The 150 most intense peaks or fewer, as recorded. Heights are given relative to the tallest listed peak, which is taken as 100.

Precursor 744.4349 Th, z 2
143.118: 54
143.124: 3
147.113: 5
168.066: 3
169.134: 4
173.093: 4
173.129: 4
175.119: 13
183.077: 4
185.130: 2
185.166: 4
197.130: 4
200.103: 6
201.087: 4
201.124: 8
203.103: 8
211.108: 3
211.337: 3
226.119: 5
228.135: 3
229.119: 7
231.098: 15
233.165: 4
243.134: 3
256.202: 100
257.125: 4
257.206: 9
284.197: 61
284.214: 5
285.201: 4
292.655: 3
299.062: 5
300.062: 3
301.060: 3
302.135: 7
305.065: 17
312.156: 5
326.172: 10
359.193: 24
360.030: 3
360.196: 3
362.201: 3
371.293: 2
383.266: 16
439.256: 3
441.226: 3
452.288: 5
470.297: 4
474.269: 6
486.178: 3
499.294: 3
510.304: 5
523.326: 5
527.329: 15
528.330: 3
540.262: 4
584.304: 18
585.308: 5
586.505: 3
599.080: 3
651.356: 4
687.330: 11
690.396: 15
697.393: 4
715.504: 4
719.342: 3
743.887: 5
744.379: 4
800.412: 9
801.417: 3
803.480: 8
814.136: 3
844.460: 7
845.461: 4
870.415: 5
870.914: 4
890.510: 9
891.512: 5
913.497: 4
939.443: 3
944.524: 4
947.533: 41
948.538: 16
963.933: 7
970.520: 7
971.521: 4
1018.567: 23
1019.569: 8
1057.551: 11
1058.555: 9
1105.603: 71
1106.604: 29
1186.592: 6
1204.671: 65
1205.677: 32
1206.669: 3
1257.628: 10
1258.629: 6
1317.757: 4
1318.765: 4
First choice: [Carbamidomethyl]-LLVSAGSLYPAIAR
Estimated confidence: 0.75
Precursor neutral mass: 1486.855 Da
Ion assignments: a1 at 143.12 | int(SL-28) at 173.13 | y1 at 175.12 | int(AI) at 185.13 | int(SL) at 201.12 | a2 at 256.20 | a2+i at 257.21 | b2 at 284.20 | b2+i at 285.20 | b3 at 383.27 | b4-18 at 452.29 | b4 at 470.30 | y9^2 at 474.27 | y5-17 at 510.30 | b5-18 at 523.33 | y5 at 527.33 | y5+i at 528.33 | y6 at 690.40 | y7 at 803.48 | y8 at 890.51 | y8+i at 891.51 | y9 at 947.53 | y9+i at 948.54 | y10 at 1018.57 | y10+i at 1019.57 | y11 at 1105.60 | y11+i at 1106.60 | y12 at 1204.67 | y12+i at 1205.68 | y13 at 1317.76 | y13+i at 1318.77

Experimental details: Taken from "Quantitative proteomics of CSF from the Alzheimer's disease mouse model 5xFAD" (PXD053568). The biological material was derived from Mus musculus. The study tests how amyloid pathology in the 5xFAD Alzheimer's disease mouse model changes the cerebrospinal fluid proteome, using an improved CSF collection method. CSF from 7-month-old 5xFAD mice and wild-type littermates (n = 5 each) was analysed by label-free LC-MS/MS with both data-dependent and data-independent acquisition. Sample conditions: material: cerebrospinal fluid. The digesting enzyme was trypsin. Run on Q Exactive HF, fragmented with HCD.